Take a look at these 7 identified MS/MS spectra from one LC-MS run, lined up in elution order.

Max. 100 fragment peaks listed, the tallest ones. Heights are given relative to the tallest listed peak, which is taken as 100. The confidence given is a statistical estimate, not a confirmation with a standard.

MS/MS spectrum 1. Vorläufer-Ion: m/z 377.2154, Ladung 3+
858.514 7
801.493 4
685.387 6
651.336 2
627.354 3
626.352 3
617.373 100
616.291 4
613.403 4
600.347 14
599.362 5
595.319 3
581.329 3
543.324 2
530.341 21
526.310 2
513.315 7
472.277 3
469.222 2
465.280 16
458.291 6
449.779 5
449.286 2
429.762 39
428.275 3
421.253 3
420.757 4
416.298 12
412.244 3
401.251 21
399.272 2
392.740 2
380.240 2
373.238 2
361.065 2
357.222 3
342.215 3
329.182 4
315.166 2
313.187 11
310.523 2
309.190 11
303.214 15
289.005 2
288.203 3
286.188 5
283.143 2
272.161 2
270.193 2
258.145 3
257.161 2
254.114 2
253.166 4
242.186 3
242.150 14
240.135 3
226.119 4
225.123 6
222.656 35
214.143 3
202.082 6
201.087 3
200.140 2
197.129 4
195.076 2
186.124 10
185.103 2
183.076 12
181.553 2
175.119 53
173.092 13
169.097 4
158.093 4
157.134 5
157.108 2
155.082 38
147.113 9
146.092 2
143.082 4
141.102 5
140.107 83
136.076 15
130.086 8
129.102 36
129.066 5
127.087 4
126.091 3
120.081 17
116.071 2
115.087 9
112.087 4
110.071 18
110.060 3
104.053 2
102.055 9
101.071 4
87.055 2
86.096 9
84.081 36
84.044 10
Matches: {"EAAGK(+56.03)SNLKR": "highly likely"}
Elemental formula: C47H84N16O16
Monoisotopic mass: 1128.6251 Da
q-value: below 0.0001
Precursor neutral mass: 1128.624 Da
Peak annotations: [(175.119, "y(1) +R"), (303.214, "y(2) +K"), (416.298, "y(3) +L"), (530.341, "y(4) +N"), (617.373, "y(5) +S"), (309.190, "y(5) 2+"), (801.493, "y(6) +K(+56.03)"), (401.251, "y(6) 2+"), (858.514, "y(7) +G"), (429.762, "y(7) 2+"), (465.280, "y(8) 2+ +A"), (310.523, "y(8) 3+"), (201.087, "b(2) +EA"), (157.108, "y(1)-H2O"), (158.093, "y(1)-NH3"), (286.188, "y(2)-NH3"), (399.272, "y(3)-NH3"), (200.140, "y(3)-NH3 2+"), (513.315, "y(4)-NH3"), (257.161, "y(4)-NH3 2+"), (599.362, "y(5)-H2O"), (600.347, "y(5)-NH3"), (392.740, "y(6)-NH3 2+"), (420.757, "y(7)-H2O 2+"), (421.253, "y(7)-NH3 2+"), (183.076, "b(2)-H2O"), (254.114, "b(3)-H2O"), (102.055, "a(1)"), (173.092, "a(2)"), (101.071, "internal AG-CO"), (115.087, "internal AA-CO"), (129.066, "internal AG"), (143.082, "internal AA"), (202.082, "internal SN"), (242.150, "internal GK(+56.03)"), (242.186, "internal LK"), (272.161, "internal K(+56.03)S"), (313.187, "internal AGK(+56.03)"), (315.166, "internal SNL"), (329.182, "internal GK(+56.03)S"), (84.044, "imm(E-H2O)"), (84.081, "imm(K-NH3)"), (86.096, "imm(L/I)"), (87.055, "imm(N)"), (112.087, "imm(R-NH3)")]

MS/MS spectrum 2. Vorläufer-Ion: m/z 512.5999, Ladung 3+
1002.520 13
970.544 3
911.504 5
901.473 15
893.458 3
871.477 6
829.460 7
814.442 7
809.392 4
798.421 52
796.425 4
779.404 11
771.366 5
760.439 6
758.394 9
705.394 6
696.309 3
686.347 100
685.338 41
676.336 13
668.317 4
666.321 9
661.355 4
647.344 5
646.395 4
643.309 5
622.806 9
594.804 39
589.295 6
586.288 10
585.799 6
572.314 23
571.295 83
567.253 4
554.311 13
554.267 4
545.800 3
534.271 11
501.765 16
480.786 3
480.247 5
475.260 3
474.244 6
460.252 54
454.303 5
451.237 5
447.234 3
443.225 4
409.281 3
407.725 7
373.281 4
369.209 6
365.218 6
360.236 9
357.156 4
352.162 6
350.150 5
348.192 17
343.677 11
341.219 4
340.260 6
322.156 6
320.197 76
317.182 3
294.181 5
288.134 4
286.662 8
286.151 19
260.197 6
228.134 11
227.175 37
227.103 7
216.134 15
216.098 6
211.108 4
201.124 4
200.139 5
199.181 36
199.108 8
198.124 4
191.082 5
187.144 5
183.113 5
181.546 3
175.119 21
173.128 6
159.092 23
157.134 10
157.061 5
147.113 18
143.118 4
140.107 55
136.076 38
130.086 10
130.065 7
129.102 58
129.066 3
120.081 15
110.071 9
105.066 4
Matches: {"K(+56.03)YWTSKPEPSTR": "highly likely"}
Elemental formula: C70H106N18O21
Monoisotopic mass: 1534.7780 Da
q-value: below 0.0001
Precursor neutral mass: 1534.778 Da
Peak annotations: [(175.119, "y(1) +R"), (460.252, "y(4) +PST"), (589.295, "y(5) +E"), (686.347, "y(6) +P"), (343.677, "y(6) 2+"), (814.442, "y(7) +K"), (407.725, "y(7) 2+"), (901.473, "y(8) +S"), (451.237, "y(8) 2+"), (1002.520, "y(9) +T"), (501.765, "y(9) 2+"), (594.804, "y(10) 2+ +W"), (676.336, "y(11) 2+ +Y"), (348.192, "b(2) +K(+56.03)Y"), (534.271, "b(3) +W"), (443.225, "y(4)-NH3"), (796.425, "y(7)-H2O"), (585.799, "y(10)-H2O 2+"), (586.288, "y(10)-NH3 2+"), (157.134, "a(1)"), (320.197, "a(2)"), (198.124, "internal SK-H2O"), (199.108, "internal PE-CO"), (216.134, "internal SK"), (227.103, "internal PE"), (288.134, "internal WT"), (317.182, "internal TSK"), (322.156, "internal YW-CO"), (350.150, "internal YW"), (136.076, "imm(Y)"), (159.092, "imm(W)")]

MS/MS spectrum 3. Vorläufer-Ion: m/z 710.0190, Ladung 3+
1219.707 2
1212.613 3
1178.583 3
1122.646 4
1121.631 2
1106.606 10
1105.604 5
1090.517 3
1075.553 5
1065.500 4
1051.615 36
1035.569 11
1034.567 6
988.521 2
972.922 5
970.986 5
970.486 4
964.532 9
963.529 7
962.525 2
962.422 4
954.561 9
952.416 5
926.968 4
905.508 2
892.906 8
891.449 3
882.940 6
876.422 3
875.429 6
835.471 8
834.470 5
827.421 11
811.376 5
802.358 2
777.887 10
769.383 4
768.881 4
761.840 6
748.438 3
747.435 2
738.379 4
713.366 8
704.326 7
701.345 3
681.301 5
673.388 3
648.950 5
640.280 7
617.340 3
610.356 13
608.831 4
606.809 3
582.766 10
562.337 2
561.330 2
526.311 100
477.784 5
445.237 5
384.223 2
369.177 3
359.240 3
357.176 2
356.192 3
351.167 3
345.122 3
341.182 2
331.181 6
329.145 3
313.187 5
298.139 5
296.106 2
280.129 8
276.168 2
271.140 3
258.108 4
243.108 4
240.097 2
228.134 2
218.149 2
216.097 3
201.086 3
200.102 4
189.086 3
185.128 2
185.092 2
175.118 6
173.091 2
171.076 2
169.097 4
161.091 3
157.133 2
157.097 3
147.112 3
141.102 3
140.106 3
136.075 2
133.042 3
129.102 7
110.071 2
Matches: {"TSSAQVEGGVHSLHSYEK(+56.03)R": "highly likely"}
Elemental formula: C90H142N28O32
Monoisotopic mass: 2127.0345 Da
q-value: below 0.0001
Precursor neutral mass: 2127.035 Da
Peak annotations: [(175.118, "y(1) +R"), (359.240, "y(2) +K(+56.03)"), (738.379, "y(5) +SYE"), (875.429, "y(6) +H"), (988.521, "y(7) +L"), (1075.553, "y(8) +S"), (1212.613, "y(9) +H"), (606.809, "y(9) 2+"), (713.366, "y(12) 2+ +GGV"), (777.887, "y(13) 2+ +E"), (827.421, "y(14) 2+ +V"), (891.449, "y(15) 2+ +Q"), (926.968, "y(16) 2+ +A"), (970.486, "y(17) 2+ +S"), (189.086, "b(2) +TS"), (768.881, "y(13)-H2O 2+"), (882.940, "y(15)-NH3 2+"), (171.076, "b(2)-H2O"), (258.108, "b(3)-H2O"), (329.145, "b(4)-H2O"), (161.091, "a(2)"), (110.071, "imm(H)"), (136.075, "imm(Y)"), (769.383, "y(13)-H2O 2+ iso1"), (970.986, "y(17) 2+ iso1")]

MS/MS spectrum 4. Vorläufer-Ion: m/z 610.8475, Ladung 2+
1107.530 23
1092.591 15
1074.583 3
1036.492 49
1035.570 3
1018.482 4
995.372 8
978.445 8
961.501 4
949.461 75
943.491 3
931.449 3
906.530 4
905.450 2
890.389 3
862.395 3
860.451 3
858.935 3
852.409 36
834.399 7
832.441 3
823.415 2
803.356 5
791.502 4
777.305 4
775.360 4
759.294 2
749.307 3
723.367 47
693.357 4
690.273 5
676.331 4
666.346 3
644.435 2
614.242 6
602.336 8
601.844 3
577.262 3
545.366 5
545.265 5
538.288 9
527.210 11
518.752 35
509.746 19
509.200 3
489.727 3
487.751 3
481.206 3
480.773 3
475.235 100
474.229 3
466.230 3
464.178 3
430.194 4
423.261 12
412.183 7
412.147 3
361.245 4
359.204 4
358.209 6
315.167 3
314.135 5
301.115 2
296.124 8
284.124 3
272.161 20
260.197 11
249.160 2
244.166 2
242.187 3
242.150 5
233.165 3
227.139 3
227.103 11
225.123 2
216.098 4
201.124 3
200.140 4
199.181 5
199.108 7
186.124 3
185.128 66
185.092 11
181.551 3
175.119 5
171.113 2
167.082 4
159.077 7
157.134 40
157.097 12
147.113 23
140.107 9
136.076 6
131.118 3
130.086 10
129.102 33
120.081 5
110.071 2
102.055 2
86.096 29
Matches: {"KGEDFVK(+56.03)TLK": "highly likely"}
Elemental formula: C56H93N13O17
Monoisotopic mass: 1219.6812 Da
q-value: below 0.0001
Precursor neutral mass: 1219.680 Da
Peak annotations: [(147.113, "y(1) +K"), (260.197, "y(2) +L"), (361.245, "y(3) +T"), (545.366, "y(4) +K(+56.03)"), (644.435, "y(5) +V"), (791.502, "y(6) +F"), (906.530, "y(7) +D"), (1035.570, "y(8) +E"), (1092.591, "y(9) +G"), (186.124, "b(2) +KG"), (315.167, "b(3) +E"), (430.194, "b(4) +D"), (577.262, "b(5) +F"), (676.331, "b(6) +V"), (860.451, "b(7) +K(+56.03)"), (961.501, "b(8) +T"), (1074.583, "b(9) +L"), (129.102, "y(1)-H2O"), (130.086, "y(1)-NH3"), (242.187, "y(2)-H2O"), (538.288, "y(9)-NH3 2+"), (412.183, "b(4)-H2O"), (943.491, "b(8)-H2O"), (601.844, "precursor-H2O 2+"), (602.336, "precursor-NH3 2+"), (86.096, "imm(L/I)"), (102.055, "imm(E)"), (120.081, "imm(F)")]

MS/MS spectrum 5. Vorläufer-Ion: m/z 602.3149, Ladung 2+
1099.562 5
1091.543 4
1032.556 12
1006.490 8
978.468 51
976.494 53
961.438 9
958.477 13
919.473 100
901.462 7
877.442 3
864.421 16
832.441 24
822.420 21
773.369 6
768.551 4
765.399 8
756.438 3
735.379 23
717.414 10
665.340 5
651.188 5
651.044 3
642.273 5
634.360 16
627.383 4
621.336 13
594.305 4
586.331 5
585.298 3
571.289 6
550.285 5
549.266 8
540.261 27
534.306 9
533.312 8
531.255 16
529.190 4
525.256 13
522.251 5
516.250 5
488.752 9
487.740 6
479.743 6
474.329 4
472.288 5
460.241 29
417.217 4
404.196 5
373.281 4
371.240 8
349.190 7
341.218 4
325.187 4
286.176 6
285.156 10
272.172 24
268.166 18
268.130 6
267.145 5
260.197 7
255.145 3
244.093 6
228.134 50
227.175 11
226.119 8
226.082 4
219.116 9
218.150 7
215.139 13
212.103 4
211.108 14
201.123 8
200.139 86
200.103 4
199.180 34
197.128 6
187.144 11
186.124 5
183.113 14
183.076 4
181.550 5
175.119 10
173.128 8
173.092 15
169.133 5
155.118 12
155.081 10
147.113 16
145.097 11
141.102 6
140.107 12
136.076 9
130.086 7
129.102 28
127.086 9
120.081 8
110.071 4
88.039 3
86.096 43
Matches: {"NLGPGMTK(+56.03)MAK": "highly likely"}
Elemental formula: C51H90N14O15S2
Monoisotopic mass: 1202.6152 Da
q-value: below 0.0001
Precursor neutral mass: 1202.615 Da
Peak annotations: [(147.113, "y(1) +K"), (218.150, "y(2) +A"), (349.190, "y(3) +M"), (533.312, "y(4) +K(+56.03)"), (634.360, "y(5) +T"), (765.399, "y(6) +M"), (822.420, "y(7) +G"), (919.473, "y(8) +P"), (460.241, "y(8) 2+"), (976.494, "y(9) +G"), (488.752, "y(9) 2+"), (228.134, "b(2) +NL"), (285.156, "b(3) +G"), (129.102, "y(1)-H2O"), (130.086, "y(1)-NH3"), (201.123, "y(2)-NH3"), (901.462, "y(8)-H2O"), (958.477, "y(9)-H2O"), (479.743, "y(9)-H2O 2+"), (211.108, "b(2)-NH3"), (267.145, "b(3)-H2O"), (268.130, "b(3)-NH3"), (200.139, "a(2)"), (127.086, "internal GP-CO"), (155.081, "internal GP"), (212.103, "internal GPG"), (268.166, "internal LGP"), (286.176, "internal TK(+56.03)"), (325.187, "internal LGPG"), (417.217, "internal MTK(+56.03)"), (571.289, "internal PGMTK(+56.03)"), (86.096, "imm(L/I)")]

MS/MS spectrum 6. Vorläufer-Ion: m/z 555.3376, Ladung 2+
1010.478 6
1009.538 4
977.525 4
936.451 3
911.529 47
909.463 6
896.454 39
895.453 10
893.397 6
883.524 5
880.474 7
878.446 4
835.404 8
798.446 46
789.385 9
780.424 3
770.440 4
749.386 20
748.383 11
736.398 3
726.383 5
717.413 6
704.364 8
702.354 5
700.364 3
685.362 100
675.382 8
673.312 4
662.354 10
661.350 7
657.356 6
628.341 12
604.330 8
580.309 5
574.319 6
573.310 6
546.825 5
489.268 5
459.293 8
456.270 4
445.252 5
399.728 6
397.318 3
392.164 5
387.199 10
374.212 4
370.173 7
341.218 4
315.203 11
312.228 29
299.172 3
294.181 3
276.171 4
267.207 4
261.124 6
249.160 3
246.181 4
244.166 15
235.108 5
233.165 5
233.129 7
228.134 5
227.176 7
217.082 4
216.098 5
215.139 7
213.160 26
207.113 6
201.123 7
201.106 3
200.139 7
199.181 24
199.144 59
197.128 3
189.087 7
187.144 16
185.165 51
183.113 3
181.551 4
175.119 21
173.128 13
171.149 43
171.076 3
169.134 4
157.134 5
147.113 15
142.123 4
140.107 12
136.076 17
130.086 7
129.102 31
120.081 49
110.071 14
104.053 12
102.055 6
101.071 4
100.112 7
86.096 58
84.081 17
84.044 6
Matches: {"VVLIGGK(+56.03)PDR": "highly likely"}
Elemental formula: C50H88N14O14
Monoisotopic mass: 1108.6604 Da
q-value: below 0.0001
Precursor neutral mass: 1108.661 Da
Peak annotations: [(175.119, "y(1) +R"), (387.199, "y(3) +PD"), (628.341, "y(5) +GK(+56.03)"), (685.362, "y(6) +G"), (798.446, "y(7) +I"), (399.728, "y(7) 2+"), (911.529, "y(8) +L"), (456.270, "y(8) 2+"), (199.144, "b(2) +VV"), (312.228, "b(3) +L"), (370.173, "y(3)-NH3"), (171.149, "a(2)"), (546.825, "precursor-NH3 2+"), (228.134, "internal IGG"), (299.172, "internal GGK(+56.03)"), (341.218, "internal LIGG"), (86.096, "imm(L/I)")]

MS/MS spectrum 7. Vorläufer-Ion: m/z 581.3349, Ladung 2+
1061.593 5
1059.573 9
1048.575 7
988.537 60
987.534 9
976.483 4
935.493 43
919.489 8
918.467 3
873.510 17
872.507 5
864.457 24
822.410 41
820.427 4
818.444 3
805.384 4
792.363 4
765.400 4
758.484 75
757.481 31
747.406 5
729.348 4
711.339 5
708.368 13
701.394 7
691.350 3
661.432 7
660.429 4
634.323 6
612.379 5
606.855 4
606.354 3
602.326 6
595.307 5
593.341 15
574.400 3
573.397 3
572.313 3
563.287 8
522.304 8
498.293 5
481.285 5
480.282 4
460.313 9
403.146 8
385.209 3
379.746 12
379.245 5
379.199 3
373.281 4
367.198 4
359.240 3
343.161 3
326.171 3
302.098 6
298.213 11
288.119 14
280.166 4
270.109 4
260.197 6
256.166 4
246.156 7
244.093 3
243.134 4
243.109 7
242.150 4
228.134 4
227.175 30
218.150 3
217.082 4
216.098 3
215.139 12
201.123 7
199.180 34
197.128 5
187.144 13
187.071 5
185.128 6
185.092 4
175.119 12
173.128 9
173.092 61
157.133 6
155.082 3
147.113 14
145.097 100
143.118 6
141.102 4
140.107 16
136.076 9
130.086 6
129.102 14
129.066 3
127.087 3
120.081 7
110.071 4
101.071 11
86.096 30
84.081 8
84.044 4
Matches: {"ILINDAYK(+56.03)R": "highly likely"}
Elemental formula: C53H88N14O15
Monoisotopic mass: 1160.6554 Da
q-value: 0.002
Precursor neutral mass: 1160.655 Da
Peak annotations: [(175.119, "y(1) +R"), (359.240, "y(2) +K(+56.03)"), (522.304, "y(3) +Y"), (593.341, "y(4) +A"), (708.368, "y(5) +D"), (822.410, "y(6) +N"), (935.493, "y(7) +I"), (1048.575, "y(8) +L"), (227.175, "b(2) +IL"), (805.384, "y(6)-NH3"), (918.467, "y(7)-NH3"), (199.180, "a(2)"), (343.161, "internal IND"), (86.096, "imm(L/I)"), (136.076, "imm(Y)")]

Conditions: Organisms in this study: Escherichia coli and Homo sapiens. Cleaved with trypsin. Spectra from Orbitrap Eclipse, fragmentation method HCD.